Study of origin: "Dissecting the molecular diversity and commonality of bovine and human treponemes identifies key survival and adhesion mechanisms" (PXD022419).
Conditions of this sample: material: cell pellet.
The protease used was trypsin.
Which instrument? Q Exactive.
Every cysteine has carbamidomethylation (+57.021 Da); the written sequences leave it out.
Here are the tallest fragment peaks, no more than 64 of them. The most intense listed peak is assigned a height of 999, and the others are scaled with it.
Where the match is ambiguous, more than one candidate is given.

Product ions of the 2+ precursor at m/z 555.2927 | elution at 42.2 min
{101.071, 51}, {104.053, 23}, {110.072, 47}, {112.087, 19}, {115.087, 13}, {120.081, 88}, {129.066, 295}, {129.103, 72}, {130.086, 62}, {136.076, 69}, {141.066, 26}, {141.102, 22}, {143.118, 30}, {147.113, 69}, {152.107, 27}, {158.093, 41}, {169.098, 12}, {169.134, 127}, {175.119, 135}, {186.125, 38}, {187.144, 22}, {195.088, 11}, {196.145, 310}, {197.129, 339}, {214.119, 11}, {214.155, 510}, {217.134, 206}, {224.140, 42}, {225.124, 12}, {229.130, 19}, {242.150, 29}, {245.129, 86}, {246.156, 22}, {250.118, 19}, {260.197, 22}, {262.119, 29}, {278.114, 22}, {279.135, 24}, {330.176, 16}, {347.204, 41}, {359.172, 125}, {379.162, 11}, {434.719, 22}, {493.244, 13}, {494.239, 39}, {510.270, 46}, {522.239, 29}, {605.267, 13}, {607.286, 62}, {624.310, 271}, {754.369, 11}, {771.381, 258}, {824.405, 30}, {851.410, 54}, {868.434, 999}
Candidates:
- QIPFNYTAR (99%)
Modified residues: none
Formula: C51H76N14O14
Precursor error: +3.9 ppm
Matched intensity: 66%
Bond coverage: 7 of 8
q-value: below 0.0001
Source protein: Glycogen synthase (glgA, A0AA87TE03)
Protein positions: 265-273
Neutral mass: 1108.571 Da
Matched peaks: {"y1+ +R": 175.119, "y2+ +A": 246.156, "y3+ +T": 347.204, "y4+ +Y": 510.270, "y5+ +N": 624.310, "y6+ +F": 771.381, "y7+ +P": 868.434, "y7++": 434.719, "b2+ +QI": 242.150, "y1-NH3+": 158.093, "y2-NH3+": 229.130, "y3-NH3+": 330.176, "y4-NH3+": 493.244, "y5-NH3+": 607.286, "y7-NH3+": 851.410, "b2-H2O+": 224.140, "b2-NH3+": 225.124, "a1+": 101.071, "a2+": 214.155, "internal-PF-CO": 217.134, "internal-PF": 245.129, "internal-NY-CO": 250.118, "internal-FN": 262.119, "internal-NY": 278.114, "internal-PFN": 359.172, "internal-NYT": 379.162, "internal-PFNY": 522.239, "immonium R-NH3": 112.087, "immonium F": 120.081, "immonium Y": 136.076}